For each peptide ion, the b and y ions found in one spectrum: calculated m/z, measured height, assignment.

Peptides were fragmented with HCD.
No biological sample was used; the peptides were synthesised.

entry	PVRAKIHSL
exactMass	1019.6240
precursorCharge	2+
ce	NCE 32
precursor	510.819
1. 110.071[120] (imm. H)
2. 132.102[60] (y1)
3. 197.128[30] (b2)
4. 219.134[110] (y2)
5. 353.230[20] (b3)
6. 356.193[140] (y3)
7. 401.756[1000] (b7++)
8. 445.272[420] (b8++)
9. 552.362[80] (b5)
10. 665.446[140] (b6)
11. 668.409[20] (y6)
12. 802.505[110] (b7)

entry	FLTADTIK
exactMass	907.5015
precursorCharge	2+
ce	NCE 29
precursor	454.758
1. 147.113[60] (y1)
2. 260.197[60] (y2)
3. 261.160[190] (b2)
4. 324.682[10] (y6++)
5. 361.245[70] (y3)
6. 362.207[20] (b3)
7. 381.224[10] (y7++)
8. 476.271[60] (y4)
9. 547.309[110] (y5)
10. 648.356[1000] (y6)
11. 761.440[150] (y7)

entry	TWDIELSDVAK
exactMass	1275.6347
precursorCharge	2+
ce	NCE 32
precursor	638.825
1. 147.113[60] (y1)
2. 218.150[100] (y2)
3. 260.142[1000] (y5++)
4. 288.134[500] (b2)
5. 317.218[120] (y3)
6. 403.161[470] (b3)
7. 432.245[80] (y4)
8. 516.245[40] (b4)
9. 519.277[190] (y5)
10. 632.361[250] (y6)
11. 645.288[20] (b5)
12. 761.404[400] (y7)
13. 874.488[310] (y8)
14. 989.515[990] (y9)
15. 1175.594[20] (y10)

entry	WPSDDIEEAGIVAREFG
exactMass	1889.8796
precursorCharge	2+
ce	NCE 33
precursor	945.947
1. 284.139[120] (b2)
2. 371.171[110] (b3)
3. 486.198[40] (b4)
4. 508.251[140] (y4)
5. 579.289[280] (y5)
6. 601.225[110] (b5)
7. 678.357[380] (y6)
8. 714.309[50] (b6)
9. 791.441[120] (y7)
10. 848.462[630] (y8)
11. 852.907[230] (y16++)
12. 919.500[630] (y9)
13. 1048.542[560] (y10)
14. 1177.585[1000] (y11)
15. 1290.669[420] (y12)
16. 1405.696[240] (y13)
17. 1520.723[260] (y14)
18. 1607.755[460] (y15)
19. 1704.807[230] (y16)

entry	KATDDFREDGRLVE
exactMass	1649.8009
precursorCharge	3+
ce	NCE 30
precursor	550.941
1. 148.060[130] (y1)
2. 200.139[40] (b2)
3. 416.214[20] (b4)
4. 487.257[30] (y8++)
5. 531.241[180] (b5)
6. 539.744[20] (b9++)
7. 560.791[1000] (y9++)
8. 573.336[80] (y5)
9. 618.304[110] (y10++)
10. 675.818[50] (y11++)
11. 688.362[30] (y6)
12. 726.342[410] (y12++)
13. 752.381[10] (b13++)
14. 761.860[700] (y13++)
15. 817.405[20] (y7)

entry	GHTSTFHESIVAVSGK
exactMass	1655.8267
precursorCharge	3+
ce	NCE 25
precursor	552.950
1. 147.113[30] (y1)
2. 195.088[480] (b2)
3. 291.166[110] (y3)
4. 296.135[100] (b3)
5. 384.675[240] (b7++)
6. 390.235[30] (y4)
7. 449.196[290] (b8++)
8. 461.272[90] (y5)
9. 492.712[90] (b9++)
10. 513.783[100] (y10++)
11. 549.254[100] (b10++)
12. 560.340[230] (y6)
13. 598.788[30] (b11++)
14. 631.283[80] (b6)
15. 634.307[150] (b12++)
16. 637.841[40] (y12++)
17. 673.424[40] (y7)
18. 681.357[250] (y13++)
19. 683.841[80] (b13++)
20. 727.357[30] (b14++)
21. 731.880[1000] (y14++)
22. 760.456[270] (y8)
23. 889.499[260] (y9)

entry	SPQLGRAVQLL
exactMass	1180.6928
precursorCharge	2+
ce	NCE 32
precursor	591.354
1. 132.102[224] (y1)
2. 185.092[214] (b2)
3. 245.186[326] (y2)
4. 313.151[194] (b3)
5. 355.701[31] (b7++)
6. 373.245[51] (y3)
7. 405.235[173] (b8++)
8. 426.235[204] (b4)
9. 469.264[827] (b9++)
10. 525.806[173] (b10++)
11. 547.838[337] (y10++)
12. 639.357[61] (b6)
13. 699.451[51] (y6)
14. 710.394[102] (b7)
15. 756.473[765] (y7)
16. 809.463[541] (b8)
17. 869.557[643] (y8)
18. 937.521[1000] (b9)
19. 997.615[510] (y9)
20. 1050.605[133] (b10)

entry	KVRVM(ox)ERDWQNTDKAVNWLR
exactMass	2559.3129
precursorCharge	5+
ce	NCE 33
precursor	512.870
1. 175.119[440] (y1)
2. 237.645[20] (y3++)
3. 288.203[400] (y2)
4. 344.200[40] (y5++)
5. 406.213[60] (b9+++)
6. 443.767[110] (y7++)
7. 448.900[20] (b10+++)
8. 474.282[600] (y3)
9. 501.280[130] (y8++)
10. 515.777[70] (b8++)
11. 551.804[100] (y9++)
12. 558.939[40] (b13+++)
13. 588.325[1000] (y4)
14. 601.308[30] (y14+++)
15. 608.816[630] (b9++)
16. 625.316[100] (b15+++)
17. 658.339[30] (b16+++)
18. 672.846[100] (b10++)
19. 687.394[360] (y5)
20. 729.867[60] (b11++)
21. 758.431[320] (y6)
22. 837.904[130] (b13++)
23. 886.526[30] (y7)

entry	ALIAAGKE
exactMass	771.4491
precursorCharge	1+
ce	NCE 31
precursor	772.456
1. 185.128[600] (b2)
2. 276.155[460] (y2)
3. 298.213[1000] (b3)
4. 333.177[800] (y3)
5. 369.250[770] (b4)
6. 404.214[780] (y4)
7. 440.287[250] (b5)
8. 475.251[810] (y5)
9. 497.308[130] (b6)
10. 588.335[320] (y6)
11. 625.403[80] (b7)
12. 701.419[50] (y7)

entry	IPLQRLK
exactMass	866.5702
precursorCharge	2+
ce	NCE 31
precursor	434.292
1. 147.113[20] (y1)
2. 211.144[70] (b2)
3. 304.698[10] (b5++)
4. 329.224[20] (y5++)
5. 377.750[1000] (y6++)
6. 416.298[10] (y3)
7. 544.357[190] (y4)
8. 608.388[20] (b5)
9. 657.441[260] (y5)
10. 754.493[300] (y6)